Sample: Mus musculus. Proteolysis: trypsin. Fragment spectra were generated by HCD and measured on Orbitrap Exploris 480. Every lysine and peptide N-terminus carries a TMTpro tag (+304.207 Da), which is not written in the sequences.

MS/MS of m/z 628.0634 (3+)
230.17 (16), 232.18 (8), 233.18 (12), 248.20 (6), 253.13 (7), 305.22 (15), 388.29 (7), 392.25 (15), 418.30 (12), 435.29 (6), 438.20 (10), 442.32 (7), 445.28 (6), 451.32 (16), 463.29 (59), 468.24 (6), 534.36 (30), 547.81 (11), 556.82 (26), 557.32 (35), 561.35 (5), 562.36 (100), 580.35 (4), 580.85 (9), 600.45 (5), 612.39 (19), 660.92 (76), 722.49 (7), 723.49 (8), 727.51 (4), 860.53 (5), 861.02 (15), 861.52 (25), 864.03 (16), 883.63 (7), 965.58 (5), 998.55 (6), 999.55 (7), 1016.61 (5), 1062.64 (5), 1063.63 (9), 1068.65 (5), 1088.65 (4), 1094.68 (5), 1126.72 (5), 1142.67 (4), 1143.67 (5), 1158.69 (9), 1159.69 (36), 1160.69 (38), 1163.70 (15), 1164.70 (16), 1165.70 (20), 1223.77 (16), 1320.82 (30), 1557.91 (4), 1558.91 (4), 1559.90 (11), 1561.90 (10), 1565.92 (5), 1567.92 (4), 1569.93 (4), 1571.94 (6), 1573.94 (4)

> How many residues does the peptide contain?
Its length is 10 residues.

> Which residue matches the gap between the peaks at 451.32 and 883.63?
The two peaks differ by 432.31; this matches lysine (K) with a TMTpro tag, residue mass 432.30.

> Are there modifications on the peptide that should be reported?
No, there is none to report.

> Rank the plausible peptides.
SAVPPGADKK
Confidence in the match: 99%
Competing matches: n/a

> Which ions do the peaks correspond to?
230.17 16 none
232.18 8 none
233.18 12 none
248.20 6 none
253.13 7 none
305.22 15 cleaved tag
388.29 7 none
392.25 15 b1
418.30 12 none
435.29 6 a2
438.20 10 int PPGAD
442.32 7 y2^2+
445.28 6 b2-18
451.32 16 y1
463.29 59 b2
468.24 6 none
534.36 30 a3
547.81 11 none
556.82 26 none
557.32 35 none
561.35 5 none
562.36 100 b3
580.35 4 none
580.85 9 none
600.45 5 none
612.39 19 y6^2+
660.92 76 y7^2+
722.49 7 none
723.49 8 none
727.51 4 none
860.53 5 none
861.02 15 none
861.52 25 none
864.03 16 none
883.63 7 y2
965.58 5 none
998.55 6 none
999.55 7 b8
1016.61 5 none
1062.64 5 none
1063.63 9 none
1068.65 5 none
1088.65 4 none
1094.68 5 none
1126.72 5 y5
1142.67 4 none
1143.67 5 none
1158.69 9 none
1159.69 36 none
1160.69 38 none
1163.70 15 none
1164.70 16 none
1165.70 20 none
1223.77 16 y6
1320.82 30 y7
1557.91 4 none
1558.91 4 none
1559.90 11 none
1561.90 10 none
1565.92 5 none
1567.92 4 none
1569.93 4 none
1571.94 6 none
1573.94 4 none

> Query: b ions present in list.
b1, b2, b3 and b8.

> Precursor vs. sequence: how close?
The error is +9.5 ppm, given a calculated m/z of 628.0575.

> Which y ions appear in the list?
y1, y2, y5, y6 and y7.

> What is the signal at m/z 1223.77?
For m/z 1223.77, the assignment is y6: the last 6 residues (PGADKK), charge 1+.